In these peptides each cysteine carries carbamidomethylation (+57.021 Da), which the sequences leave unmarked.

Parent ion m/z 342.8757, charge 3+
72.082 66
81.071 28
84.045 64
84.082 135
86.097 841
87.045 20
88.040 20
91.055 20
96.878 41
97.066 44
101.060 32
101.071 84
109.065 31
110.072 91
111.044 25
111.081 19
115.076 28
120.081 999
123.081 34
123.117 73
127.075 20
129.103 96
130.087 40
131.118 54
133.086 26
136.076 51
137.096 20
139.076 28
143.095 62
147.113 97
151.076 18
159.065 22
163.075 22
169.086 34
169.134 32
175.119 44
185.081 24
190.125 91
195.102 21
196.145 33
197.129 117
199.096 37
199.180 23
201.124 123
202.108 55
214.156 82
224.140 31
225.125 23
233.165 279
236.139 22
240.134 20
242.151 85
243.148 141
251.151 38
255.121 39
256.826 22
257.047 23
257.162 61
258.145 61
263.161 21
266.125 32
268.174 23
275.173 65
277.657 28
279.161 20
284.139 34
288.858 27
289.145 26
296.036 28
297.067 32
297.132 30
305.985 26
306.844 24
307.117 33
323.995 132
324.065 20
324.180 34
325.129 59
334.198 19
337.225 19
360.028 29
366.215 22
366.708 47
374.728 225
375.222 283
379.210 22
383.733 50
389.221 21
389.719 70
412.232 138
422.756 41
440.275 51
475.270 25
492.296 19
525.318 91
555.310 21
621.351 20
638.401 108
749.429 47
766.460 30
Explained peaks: Imm-F at 120.081; Imm-L/I at 86.097; y6-17^2 at 375.222; a2 at 233.165; b2-18 at 243.148; y3 at 412.232; Imm-K-17 at 84.082; y5 at 638.401; y1 at 147.113; y1-18 at 129.103; Imm-H at 110.072; y4 at 525.318; int(IQ) at 242.151; Imm-Q at 101.071; int(IQ-28) at 214.156; y2 at 275.173; Imm-Q-17 at 84.045; y2-18 at 257.162; y2-17 at 258.145; y7^2 at 440.275; y6^2 at 383.733; y6-17 at 749.429; y1-17 at 130.087; int(LH) at 251.151; int(HQ) at 266.125; y6 at 766.460; int(LHQ) at 379.210; b3 at 389.221; y4^2 at 263.161; int(QLLH) at 492.296
Best match: FIQLLHQK 99%
Monoisotopic mass: 1025.6022 Da
Error: +3.0 ppm
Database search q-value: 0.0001
From protein: S-adenosyl-L-methionine-dependent tRNA 4-demethylwyosine synthase (TYW1, Q08960)
Protein's organism: Saccharomyces cerevisiae

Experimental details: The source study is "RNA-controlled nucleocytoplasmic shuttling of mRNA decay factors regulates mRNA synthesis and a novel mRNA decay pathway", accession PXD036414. The sample was obtained from Saccharomyces cerevisiae. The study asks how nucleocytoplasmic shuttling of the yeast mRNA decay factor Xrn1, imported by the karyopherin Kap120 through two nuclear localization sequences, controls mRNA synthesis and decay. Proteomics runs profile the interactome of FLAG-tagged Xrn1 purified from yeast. Conditions of this sample: treatment: anti-FLAG pull-down (bait Xrn1-FLAG); extract: SDS-PAGE in-gel tryptic digest. The protein sample was treated with trypsin for digestion. Tandem mass spectra were obtained on Q Exactive by means of HCD fragmentation.